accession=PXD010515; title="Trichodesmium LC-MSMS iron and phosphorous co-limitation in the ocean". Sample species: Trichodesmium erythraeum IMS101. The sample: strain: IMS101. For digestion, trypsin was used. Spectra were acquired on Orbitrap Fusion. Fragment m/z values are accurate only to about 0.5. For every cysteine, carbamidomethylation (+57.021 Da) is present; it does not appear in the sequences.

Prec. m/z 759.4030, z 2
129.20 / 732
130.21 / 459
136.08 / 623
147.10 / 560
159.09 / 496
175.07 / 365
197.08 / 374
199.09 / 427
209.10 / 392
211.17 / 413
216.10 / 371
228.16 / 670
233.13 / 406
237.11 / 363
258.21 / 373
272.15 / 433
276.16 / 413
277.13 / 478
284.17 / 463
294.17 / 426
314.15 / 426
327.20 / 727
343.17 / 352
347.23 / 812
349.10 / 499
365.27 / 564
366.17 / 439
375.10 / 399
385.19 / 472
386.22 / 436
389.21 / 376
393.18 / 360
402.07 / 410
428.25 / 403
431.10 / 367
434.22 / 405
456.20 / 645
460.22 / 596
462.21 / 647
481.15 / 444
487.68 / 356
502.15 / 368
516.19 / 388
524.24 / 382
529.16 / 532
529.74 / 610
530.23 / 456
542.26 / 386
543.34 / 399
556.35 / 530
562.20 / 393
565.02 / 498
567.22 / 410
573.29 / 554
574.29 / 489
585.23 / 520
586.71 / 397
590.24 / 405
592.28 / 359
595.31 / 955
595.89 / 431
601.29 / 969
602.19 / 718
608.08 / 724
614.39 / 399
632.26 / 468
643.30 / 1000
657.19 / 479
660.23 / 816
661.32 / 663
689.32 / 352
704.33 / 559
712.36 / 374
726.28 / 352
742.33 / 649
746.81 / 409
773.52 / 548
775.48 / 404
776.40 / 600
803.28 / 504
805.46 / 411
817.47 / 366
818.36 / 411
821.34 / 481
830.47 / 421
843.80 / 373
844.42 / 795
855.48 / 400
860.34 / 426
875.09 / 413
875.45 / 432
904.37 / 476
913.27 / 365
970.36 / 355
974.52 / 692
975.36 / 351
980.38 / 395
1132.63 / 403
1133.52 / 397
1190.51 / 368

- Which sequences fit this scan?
  KSVAYNIVYDAFK (near certain)

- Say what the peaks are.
  147.10: y1
294.17: y2
365.27: y3
643.30: y5
742.33: y6
855.48: y7
1132.63: y9
216.10: b2
776.40: b7
875.45: b8
276.16: y2-18
347.23: y3-18
136.08: imm(Y)

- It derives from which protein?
  Small ribosomal subunit protein uS7 (rpsG, Q118Z4), residues 36 to 48.

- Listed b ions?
  b2, b7 and b8.